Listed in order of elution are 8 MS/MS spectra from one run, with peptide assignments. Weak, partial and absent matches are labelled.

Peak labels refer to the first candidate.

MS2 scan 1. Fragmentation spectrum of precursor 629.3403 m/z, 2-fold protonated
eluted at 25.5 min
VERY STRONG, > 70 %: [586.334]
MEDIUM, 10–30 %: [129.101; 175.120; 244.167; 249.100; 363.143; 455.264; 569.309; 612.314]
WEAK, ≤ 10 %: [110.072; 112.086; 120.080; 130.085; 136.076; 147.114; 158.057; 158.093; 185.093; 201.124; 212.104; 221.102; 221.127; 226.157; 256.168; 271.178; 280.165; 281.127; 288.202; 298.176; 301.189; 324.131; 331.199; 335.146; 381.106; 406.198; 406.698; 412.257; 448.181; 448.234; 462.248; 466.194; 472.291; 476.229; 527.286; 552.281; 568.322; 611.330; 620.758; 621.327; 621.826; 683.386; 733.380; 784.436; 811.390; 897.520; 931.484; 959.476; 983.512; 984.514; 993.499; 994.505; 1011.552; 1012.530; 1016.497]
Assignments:
y1 +K	147.11
y2 +P	244.17
y3 +S	331.20
b4	462.25
b7 +PHD	811.39
b7(2+)	406.20
y1-H2O	129.10
y1-NH3	130.09
y2-H2O	226.16
b9-H2O	993.50
a2	221.13
immonium H	110.07
immonium R-NH3	112.09
immonium F	120.08
b7(2+)+i	406.70
b9-H2O+i	994.51
Peptide candidates:
1. FTGRPHDLSPK isolated at M+3 (prob. 0.99)
Elemental formula: C56H87N17O16
Backbone bonds with an ion: 5 of 10
Taxon: Candida albicans

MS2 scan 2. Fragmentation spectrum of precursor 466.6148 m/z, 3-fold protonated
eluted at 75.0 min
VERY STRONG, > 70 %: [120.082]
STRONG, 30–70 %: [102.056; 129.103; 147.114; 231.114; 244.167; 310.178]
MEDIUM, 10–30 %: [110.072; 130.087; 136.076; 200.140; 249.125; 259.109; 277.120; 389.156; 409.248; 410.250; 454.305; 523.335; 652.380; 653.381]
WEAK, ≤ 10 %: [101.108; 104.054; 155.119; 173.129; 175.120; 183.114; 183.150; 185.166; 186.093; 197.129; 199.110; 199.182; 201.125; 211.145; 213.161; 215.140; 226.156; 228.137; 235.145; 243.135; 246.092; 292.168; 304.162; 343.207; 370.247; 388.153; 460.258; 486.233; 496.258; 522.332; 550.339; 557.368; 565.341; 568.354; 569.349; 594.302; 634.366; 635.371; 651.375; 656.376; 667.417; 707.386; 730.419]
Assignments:
y1 +K	147.11
y2 +P	244.17
y4 +PL	454.31
y6 +FE	730.42
b3 +KQL	370.25
b5 +PT	568.35
b6 +V	667.42
y1-H2O	129.10
y1-NH3	130.09
y2-H2O	226.16
y5-H2O	565.34
b5-H2O	550.34
a1	101.11
immonium E	102.06
immonium F	120.08
Peptide candidates:
1. KQLPTVFEPLPK isolated at M+1 (prob. 0.99)
Elemental formula: C67H109N15O17
Backbone bonds with an ion: 6 of 11
Taxon: Candida albicans

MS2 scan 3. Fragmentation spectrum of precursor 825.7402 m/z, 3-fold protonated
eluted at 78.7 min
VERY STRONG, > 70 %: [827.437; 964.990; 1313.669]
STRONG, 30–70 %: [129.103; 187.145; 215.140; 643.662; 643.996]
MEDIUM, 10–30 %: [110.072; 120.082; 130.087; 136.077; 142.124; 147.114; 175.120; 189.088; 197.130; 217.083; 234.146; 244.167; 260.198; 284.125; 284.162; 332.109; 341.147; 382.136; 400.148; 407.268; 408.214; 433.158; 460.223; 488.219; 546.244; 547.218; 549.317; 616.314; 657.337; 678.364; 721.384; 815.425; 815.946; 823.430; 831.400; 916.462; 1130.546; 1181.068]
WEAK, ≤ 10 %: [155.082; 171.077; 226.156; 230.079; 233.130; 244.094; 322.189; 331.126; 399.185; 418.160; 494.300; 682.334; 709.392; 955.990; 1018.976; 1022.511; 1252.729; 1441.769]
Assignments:
y1 +R	175.12
y2 +F	322.19
y4 +LN	549.32
y5 +E	678.36
y6 +H	815.43
y6(2+)	408.21
y12	1313.67
y12(2+)	657.34
y13 +K	1441.77
y13(2+)	721.38
y15(2+) +GF	823.43
y17(2+) +GE	916.46
y18(2+) +P	964.99
y19(2+) +D	1022.51
y21(2+) +SE	1130.55
y22(2+) +T	1181.07
b2 +IT	215.14
b5 +SED	546.24
y18-H2O(2+)	955.99
b2-H2O	197.13
b3-H2O	284.16
a2	187.15
int(PG)	155.08
int(TS-H2O)	171.08
int(TS)	189.09
int(SE)	217.08
int(KP)	226.16
int(GEG)	244.09
int(PGE)	284.13
int(SED)	332.11
int(PGEG)	341.15
int(TSED)	433.16
int(PGEGF)	488.22
int(PGEGFK)	616.31
immonium H	110.07
immonium F	120.08
Peptide candidates:
1. ITSEDPGEGFKPSGGSLHELNFR isolated at M+1 (prob. 0.99)
Elemental formula: C108H164N30O37
Backbone bonds with an ion: 13 of 22
Taxon: Candida albicans

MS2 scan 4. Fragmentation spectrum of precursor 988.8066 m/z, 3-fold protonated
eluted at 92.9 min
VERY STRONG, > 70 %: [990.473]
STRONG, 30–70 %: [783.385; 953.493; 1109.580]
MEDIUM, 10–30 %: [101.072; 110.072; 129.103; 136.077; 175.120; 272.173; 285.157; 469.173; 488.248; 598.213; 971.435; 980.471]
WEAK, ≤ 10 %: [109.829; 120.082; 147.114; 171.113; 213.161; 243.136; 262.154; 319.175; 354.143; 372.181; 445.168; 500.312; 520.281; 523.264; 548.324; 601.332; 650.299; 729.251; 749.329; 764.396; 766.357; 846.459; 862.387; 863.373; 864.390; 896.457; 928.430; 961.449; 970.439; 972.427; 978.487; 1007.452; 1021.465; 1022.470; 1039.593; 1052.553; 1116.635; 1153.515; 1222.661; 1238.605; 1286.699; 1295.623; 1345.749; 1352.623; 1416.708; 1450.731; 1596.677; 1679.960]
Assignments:
y1 +R	175.12
y2 +S	262.15
y3 +G	319.18
y5 +GF	523.26
y7 +PY	783.39
y8 +L	896.46
y9 +G	953.49
y10 +V	1052.55
y11 +G	1109.58
y12 +I	1222.66
y15 +GGN	1450.73
b5	650.30
b8 +QTQ	1007.45
b16(2+)	928.43
y7-NH3	766.36
b7-NH3	862.39
b9-NH3	1153.52
b12-NH3(2+)	749.33
b15-NH3(2+)	863.37
a1	101.07
int(IG)	171.11
int(GNI)	285.16
immonium H	110.07
immonium F	120.08
immonium Y	136.08
Peptide candidates:
1. QQQQHQTQYQTN[Deamidated]GGNIGVGLPYGFGSR (prob. 0.75)

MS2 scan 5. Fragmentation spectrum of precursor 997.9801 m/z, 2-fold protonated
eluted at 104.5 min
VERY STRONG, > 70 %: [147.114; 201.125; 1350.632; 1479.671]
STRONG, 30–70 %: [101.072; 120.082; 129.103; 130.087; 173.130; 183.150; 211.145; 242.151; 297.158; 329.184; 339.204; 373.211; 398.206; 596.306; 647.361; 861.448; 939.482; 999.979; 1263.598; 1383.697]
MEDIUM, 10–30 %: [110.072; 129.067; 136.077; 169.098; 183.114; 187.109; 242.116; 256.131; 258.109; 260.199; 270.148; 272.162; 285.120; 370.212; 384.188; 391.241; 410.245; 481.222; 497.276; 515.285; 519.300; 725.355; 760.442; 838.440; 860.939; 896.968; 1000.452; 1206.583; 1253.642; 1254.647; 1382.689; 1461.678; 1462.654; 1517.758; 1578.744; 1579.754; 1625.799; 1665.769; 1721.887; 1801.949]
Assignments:
y1 +K	147.11
y2 +I	260.20
y3 +M	391.24
y4 +Q	519.30
y5 +Q	647.36
y6 +I	760.44
y10	1206.58
y11 +G	1263.60
y12 +S	1350.63
y13 +E	1479.67
y14 +V	1578.74
y15 +S	1665.77
b2 +GA	129.07
b3 +L	242.15
b4 +S	329.18
b6 +SV	515.29
y1-H2O	129.10
y1-NH3	130.09
y13-NH3	1462.65
b5-H2O	398.21
b6-H2O	497.28
a2	101.07
int(ALS)	272.16
int(IQQ)	370.21
y14+i	1579.75
Peptide candidates:
1. GALSSVESGSDDEIQQMIK isolated at M+1 (prob. 0.99)
Elemental formula: C81H136N22O34S
Backbone bonds with an ion: 14 of 18

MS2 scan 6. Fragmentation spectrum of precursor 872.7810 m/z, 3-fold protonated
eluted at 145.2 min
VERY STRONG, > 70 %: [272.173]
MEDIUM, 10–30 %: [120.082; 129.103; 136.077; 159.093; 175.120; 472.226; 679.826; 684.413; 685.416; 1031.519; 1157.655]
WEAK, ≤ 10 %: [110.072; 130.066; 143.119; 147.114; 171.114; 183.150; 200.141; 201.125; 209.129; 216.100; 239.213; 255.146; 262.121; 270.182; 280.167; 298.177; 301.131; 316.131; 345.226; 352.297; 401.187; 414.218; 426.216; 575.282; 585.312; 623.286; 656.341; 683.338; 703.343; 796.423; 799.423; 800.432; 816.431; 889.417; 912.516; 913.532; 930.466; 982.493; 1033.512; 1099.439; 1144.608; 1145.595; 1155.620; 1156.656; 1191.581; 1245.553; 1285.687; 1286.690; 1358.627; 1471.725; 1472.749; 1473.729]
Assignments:
y1 +R	175.12
y2 +P	272.17
y5 +STD	575.28
y6 +Q	703.34
y7 +L	816.43
y8 +N	930.47
y9 +T	1031.52
y10 +I	1144.61
y19(2+)	1145.60
b6	683.34
b7 +I	796.42
b8 +W	982.49
b11 +NFD	1358.63
b11(2+)	679.83
b12 +L	1471.73
y2-NH3	255.15
a2	183.15
a3	298.18
int(TN)	216.10
int(NF)	262.12
int(WN)	301.13
int(NIW)	414.22
immonium F	120.08
immonium W	159.09
Peptide candidates:
1. IPDKDNIWNFDLITNLQSTDPR isolated at M+1 (prob. 0.99)
Elemental formula: C116H179N31O38
Backbone bonds with an ion: 13 of 21
Taxon: Candida albicans

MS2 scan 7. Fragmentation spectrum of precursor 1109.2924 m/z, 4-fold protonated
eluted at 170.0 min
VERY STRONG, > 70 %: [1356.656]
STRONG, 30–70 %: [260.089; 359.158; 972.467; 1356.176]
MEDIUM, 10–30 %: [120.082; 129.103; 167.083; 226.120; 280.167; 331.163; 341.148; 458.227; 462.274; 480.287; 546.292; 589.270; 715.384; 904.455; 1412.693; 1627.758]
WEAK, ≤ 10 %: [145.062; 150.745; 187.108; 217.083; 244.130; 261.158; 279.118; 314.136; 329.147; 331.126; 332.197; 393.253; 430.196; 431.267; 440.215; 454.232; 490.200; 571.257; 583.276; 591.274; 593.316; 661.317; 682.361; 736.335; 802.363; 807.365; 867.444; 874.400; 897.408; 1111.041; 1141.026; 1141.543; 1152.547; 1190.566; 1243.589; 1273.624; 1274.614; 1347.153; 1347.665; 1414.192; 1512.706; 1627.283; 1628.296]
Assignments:
y2 +NK	261.16
y3 +A	332.20
y4 +V	431.27
y5 +D	546.29
y6 +D	661.32
y6(2+)	331.16
y13	1512.71
y14 +D	1627.76
y21(2+)	1243.59
y23(2+) +PQ	1356.18
y23(3+)	904.46
y24(2+) +I	1412.69
y28(2+)	1627.28
b2 +SG	145.06
b3 +D	260.09
b4 +V	359.16
b5 +V	458.23
b6 +M	589.27
b7 +F	736.34
b8 +A	807.37
y1-H2O	129.10
y2-NH3	244.13
y23-H2O(2+)	1347.15
y23-NH3(2+)	1347.67
b4-H2O	341.15
b5-H2O	440.22
b6-H2O	571.26
int(TD)	217.08
int(PQ)	226.12
int(MF)	279.12
int(DNV)	329.15
int(TDN)	331.13
int(VTDN)	430.20
int(IPQD)	454.23
int(PQDIE)	583.28
immonium F	120.08
Peptide candidates:
1. SGDVVMFATDGVTDNVIPQDIELFLKDHEETNQLDDVANK isolated at M+2 (prob. 0.90)
Elemental formula: C191H299N49O70S
Backbone bonds with an ion: 18 of 39
Taxon: Candida albicans

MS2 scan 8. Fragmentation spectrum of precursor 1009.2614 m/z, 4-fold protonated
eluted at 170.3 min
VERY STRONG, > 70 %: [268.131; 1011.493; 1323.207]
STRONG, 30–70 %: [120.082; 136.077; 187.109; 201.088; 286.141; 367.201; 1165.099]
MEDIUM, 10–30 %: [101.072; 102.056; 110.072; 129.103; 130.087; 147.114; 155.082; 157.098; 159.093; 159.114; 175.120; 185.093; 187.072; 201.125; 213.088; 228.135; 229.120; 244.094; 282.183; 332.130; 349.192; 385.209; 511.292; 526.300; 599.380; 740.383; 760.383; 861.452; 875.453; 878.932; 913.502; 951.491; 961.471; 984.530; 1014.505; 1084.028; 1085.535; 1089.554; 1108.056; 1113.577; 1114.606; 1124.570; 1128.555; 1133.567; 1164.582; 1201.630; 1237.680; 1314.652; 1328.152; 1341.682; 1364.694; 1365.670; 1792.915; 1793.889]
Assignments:
y1 +K	147.11
y4 +HEL	526.30
y8	1014.51
y9 +A	1085.54
b2 +EA	201.09
b3 +M	332.13
b18(2+)	1084.03
b19(2+) +V	1133.57
y1-H2O	129.10
y1-NH3	130.09
y15-H2O(2+)	875.45
b16-H2O(2+)	961.47
b19-H2O(2+)	1124.57
a1	102.06
int(VAD)	286.14
int(PSINV)	511.29
immonium Q	101.07
immonium H	110.07
immonium F	120.08
immonium Y	136.08
Peptide candidates:
1. EAMIEFIN[Deamidated]HLHQQYPSINVIVNQEVADELMHELK isolated at M+1 (prob. 0.20)
2. EAMIEFINHLHQQYPSIN[Deamidated]VIVNQEVADELMHELK isolated at M+1 (prob. 0.15)
3. EAMIEFINHLHQQYPSINVIVNQEVADELMHELK isolated at M+2 (prob. 0.15)
4. EAMIEFINHLHQQ[Deamidated]YPSINVIVNQEVADELMHELK isolated at M+1 (prob. 0.05)
Deamidation and a 13C precursor both add about 1 Da.

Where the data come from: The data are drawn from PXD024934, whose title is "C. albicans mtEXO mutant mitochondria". The biological material was derived from Candida albicans. The sample: material: isolated mitochondria; extract: FASP trypsin digest. Protein cleavage by trypsin. Fragmentation was carried out by HCD, with LTQ Orbitrap Elite as the instrument.